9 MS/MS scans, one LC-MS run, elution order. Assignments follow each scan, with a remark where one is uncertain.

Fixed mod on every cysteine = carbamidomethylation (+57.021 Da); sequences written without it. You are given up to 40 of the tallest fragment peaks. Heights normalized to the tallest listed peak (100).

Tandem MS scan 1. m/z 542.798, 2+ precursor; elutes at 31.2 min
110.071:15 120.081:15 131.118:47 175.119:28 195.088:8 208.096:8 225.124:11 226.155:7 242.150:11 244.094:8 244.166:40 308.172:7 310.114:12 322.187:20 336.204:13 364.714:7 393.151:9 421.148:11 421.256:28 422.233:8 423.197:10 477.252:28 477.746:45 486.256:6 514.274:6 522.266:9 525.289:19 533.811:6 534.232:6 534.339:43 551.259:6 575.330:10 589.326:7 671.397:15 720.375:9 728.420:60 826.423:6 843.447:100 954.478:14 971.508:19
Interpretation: LQDGHLVFR
Match confidence: high
Not ruled out: nothing close
Peak identities:
m/z 110.071: Imm-H
m/z 120.081: Imm-F
m/z 175.119: y1
m/z 195.088: int(GH)
m/z 225.124: b2-NH3
m/z 242.150: b2
m/z 244.094: int(QD)
m/z 308.172: int(GHL)
m/z 310.114: int(DGH)
m/z 322.187: y2
m/z 336.204: y5++
m/z 364.714: y6++
m/z 421.256: y3
m/z 423.197: int(DGHL)
m/z 477.252: y8-H2O++
m/z 477.746: y8-NH3++
m/z 486.256: y8++
m/z 534.232: b5-NH3
m/z 534.339: y4
m/z 551.259: b5
m/z 671.397: y5
m/z 728.420: y6
m/z 826.423: y7-NH3
m/z 843.447: y7
m/z 954.478: y8-NH3
m/z 971.508: y8

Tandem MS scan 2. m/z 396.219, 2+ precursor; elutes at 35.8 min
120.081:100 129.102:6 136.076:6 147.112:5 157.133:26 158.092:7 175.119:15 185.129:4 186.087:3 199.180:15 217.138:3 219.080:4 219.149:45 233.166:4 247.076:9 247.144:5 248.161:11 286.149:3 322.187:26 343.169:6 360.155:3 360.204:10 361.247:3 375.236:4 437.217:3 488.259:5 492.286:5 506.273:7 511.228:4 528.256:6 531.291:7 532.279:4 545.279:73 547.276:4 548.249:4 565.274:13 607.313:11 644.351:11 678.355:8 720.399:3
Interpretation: ALDMLTK
Match confidence: fairly high
Not ruled out: nothing close
Peak identities:
m/z 129.102: y1-H2O
m/z 147.112: y1
m/z 157.133: a2
m/z 185.129: b2
m/z 248.161: y2
m/z 361.247: y3
m/z 492.286: y4
m/z 607.313: y5
m/z 720.399: y6

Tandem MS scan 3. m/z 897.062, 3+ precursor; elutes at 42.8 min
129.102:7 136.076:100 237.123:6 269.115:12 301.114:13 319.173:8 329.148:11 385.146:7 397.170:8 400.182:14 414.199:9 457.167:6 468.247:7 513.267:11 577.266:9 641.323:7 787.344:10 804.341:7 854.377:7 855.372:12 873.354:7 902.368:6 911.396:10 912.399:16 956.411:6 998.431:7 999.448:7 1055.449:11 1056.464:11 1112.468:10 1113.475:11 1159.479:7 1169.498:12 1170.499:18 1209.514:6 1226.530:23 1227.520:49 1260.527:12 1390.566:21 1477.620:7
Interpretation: VDNALQSGNSQESVTEQDSKDSTYS
Match confidence: fairly high
Not ruled out: nothing close
Peak identities:
m/z 136.076: Imm-Y
m/z 269.115: y2
m/z 301.114: int(DNA)
m/z 329.148: b3
m/z 400.182: b4
m/z 414.199: int(DNAL)
m/z 513.267: b5
m/z 641.323: b6
m/z 787.344: y7
m/z 902.368: y8
m/z 1159.479: y10
m/z 1226.530: b12-NH3
m/z 1260.527: y11

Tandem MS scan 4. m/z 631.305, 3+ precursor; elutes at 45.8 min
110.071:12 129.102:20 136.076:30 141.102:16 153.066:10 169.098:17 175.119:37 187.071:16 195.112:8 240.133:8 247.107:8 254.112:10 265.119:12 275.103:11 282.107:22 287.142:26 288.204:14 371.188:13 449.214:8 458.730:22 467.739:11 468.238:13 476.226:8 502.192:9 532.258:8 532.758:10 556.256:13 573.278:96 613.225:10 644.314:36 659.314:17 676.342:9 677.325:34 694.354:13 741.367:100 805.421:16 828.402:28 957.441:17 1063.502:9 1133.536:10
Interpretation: EYRLDKEESPAPWDR as its M+1 isotope
Match confidence: high
Not ruled out: nothing close
Peak identities:
m/z 136.076: Imm-Y
m/z 141.102: int(PA-CO)
m/z 169.098: int(PA)
m/z 175.119: y1
m/z 265.119: a2
m/z 275.103: b2-H2O
m/z 287.142: y4++
m/z 371.188: y6++
m/z 449.214: b3
m/z 458.730: b7-H2O++
m/z 467.739: b7++
m/z 468.238: b7++ 13C
m/z 476.226: y3
m/z 532.258: b8++
m/z 532.758: b8++ 13C
m/z 556.256: y4-NH3
m/z 573.278: y4
m/z 644.314: y5
m/z 659.314: b5-H2O
m/z 677.325: b5
m/z 741.367: y6
m/z 805.421: b6
m/z 828.402: y7
m/z 957.441: y8
m/z 1063.502: b8

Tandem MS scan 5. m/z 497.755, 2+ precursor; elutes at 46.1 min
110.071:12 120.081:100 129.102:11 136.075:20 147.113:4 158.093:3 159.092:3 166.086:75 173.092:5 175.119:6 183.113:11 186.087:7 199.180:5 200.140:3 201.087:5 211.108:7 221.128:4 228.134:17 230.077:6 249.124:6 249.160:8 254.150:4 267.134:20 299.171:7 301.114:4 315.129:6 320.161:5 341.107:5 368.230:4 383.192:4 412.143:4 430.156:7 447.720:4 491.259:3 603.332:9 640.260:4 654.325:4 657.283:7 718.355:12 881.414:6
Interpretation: IYDSMPLR
Match confidence: fairly high
Not ruled out: nothing close
Peak identities:
m/z 136.075: Imm-Y
m/z 158.093: y1-NH3
m/z 175.119: y1
m/z 249.160: a2
m/z 368.230: y3-NH3
m/z 603.332: y5
m/z 718.355: y6
m/z 881.414: y7

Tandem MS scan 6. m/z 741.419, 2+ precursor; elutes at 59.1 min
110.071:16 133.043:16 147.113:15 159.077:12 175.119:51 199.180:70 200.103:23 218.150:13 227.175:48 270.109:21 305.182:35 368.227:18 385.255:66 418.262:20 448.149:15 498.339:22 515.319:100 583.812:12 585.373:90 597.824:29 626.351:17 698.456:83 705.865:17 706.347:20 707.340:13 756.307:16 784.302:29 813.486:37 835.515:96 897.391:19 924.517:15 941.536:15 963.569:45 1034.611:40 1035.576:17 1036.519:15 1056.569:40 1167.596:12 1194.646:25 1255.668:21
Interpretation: LLAQDQGLQPLSAK
Match confidence: high
Not ruled out: nothing close
Peak identities:
m/z 147.113: y1
m/z 199.180: a2
m/z 218.150: y2
m/z 227.175: b2
m/z 305.182: y3
m/z 418.262: y4
m/z 515.319: y5
m/z 583.812: y11-H2O++
m/z 626.351: y6-NH3
m/z 813.486: y8
m/z 924.517: y9-NH3
m/z 941.536: y9
m/z 1056.569: y10
m/z 1167.596: y11-NH3
m/z 1255.668: y12

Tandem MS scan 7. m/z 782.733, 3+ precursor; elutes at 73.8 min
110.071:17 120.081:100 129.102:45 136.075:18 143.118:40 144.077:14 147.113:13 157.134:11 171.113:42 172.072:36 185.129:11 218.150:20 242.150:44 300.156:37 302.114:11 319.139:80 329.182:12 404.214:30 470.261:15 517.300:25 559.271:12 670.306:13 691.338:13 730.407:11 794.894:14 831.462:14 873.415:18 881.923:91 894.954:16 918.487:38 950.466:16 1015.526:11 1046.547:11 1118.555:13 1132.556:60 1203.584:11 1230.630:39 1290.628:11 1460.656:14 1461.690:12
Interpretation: AVALDLPGFGNSAPSKEASTEAGR as its M+1 isotope
Match confidence: fairly high
Not ruled out: nothing close
Peak identities:
m/z 120.081: Imm-F
m/z 143.118: a2
m/z 144.077: int(GN-CO)
m/z 157.134: int(AL-CO)
m/z 171.113: b2
m/z 172.072: int(GN)
m/z 185.129: int(AL)
m/z 242.150: b3
m/z 300.156: int(ALD)
m/z 319.139: int(FGN)
m/z 329.182: int(KEA)
m/z 470.261: b5
m/z 691.338: y7
m/z 873.415: y18-NH3++
m/z 881.923: y18++
m/z 1132.556: y11
m/z 1290.628: y13
m/z 1461.690: y15

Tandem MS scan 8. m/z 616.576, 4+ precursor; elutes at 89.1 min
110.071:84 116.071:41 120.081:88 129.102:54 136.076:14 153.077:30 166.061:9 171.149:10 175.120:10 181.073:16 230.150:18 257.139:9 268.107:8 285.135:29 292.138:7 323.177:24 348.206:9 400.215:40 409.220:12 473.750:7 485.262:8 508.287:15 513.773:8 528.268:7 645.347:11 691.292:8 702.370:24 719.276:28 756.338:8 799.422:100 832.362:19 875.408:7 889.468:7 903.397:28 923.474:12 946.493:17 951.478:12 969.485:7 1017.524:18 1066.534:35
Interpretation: [Carbamyl]-HPLHLLEDAVTKPELRPCPTP
Match confidence: very low
Not ruled out: HPLHLLEDAVTK[Carbamyl]PELRPCPTP - very low
These differ only in where the modification sits.
Peak identities (first sequence):
m/z 110.071: Imm-H
m/z 116.071: y1
m/z 153.077: a1
m/z 181.073: b1
m/z 348.206: int(PLH)
m/z 528.268: b4
m/z 951.478: y8-H2O
m/z 969.485: y8
m/z 1066.534: y9

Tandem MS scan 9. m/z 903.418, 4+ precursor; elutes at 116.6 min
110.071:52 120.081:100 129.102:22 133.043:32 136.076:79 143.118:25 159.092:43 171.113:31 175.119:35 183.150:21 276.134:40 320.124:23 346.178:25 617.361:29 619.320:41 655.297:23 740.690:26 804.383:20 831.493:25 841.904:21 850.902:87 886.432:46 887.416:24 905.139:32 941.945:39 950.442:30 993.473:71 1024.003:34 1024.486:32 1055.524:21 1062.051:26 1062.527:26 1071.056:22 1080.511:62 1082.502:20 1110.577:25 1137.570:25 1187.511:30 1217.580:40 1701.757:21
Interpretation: GFN[Deamidated]ASWQAVTGGCGGIFQAPSGEIHSPNYPSPYR
Match confidence: fairly high
Not ruled out: nothing close
Peak identities:
m/z 110.071: Imm-H
m/z 120.081: Imm-F
m/z 133.043: Imm-C(cam)
m/z 136.076: Imm-Y
m/z 143.118: int(AV-CO)
m/z 159.092: Imm-W
m/z 171.113: int(AV)
m/z 175.119: y1
m/z 276.134: int(FQ)
m/z 320.124: b3
m/z 619.320: y5
m/z 841.904: y15-H2O++
m/z 850.902: y15++
m/z 886.432: y16++
m/z 941.945: y17-NH3++
m/z 950.442: y17++
m/z 993.473: y8
m/z 1024.003: y18++
m/z 1080.511: y9
m/z 1137.570: y21++
m/z 1217.580: y10

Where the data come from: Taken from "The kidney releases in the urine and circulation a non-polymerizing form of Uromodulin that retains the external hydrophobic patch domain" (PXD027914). Derived from Homo sapiens. Experimental condition: material: urine; method: Orbitrap Exploris 480, FAIMS 3 compensation voltages, 180 min gradient. Digestion enzyme: trypsin. Fragmentation method: HCD.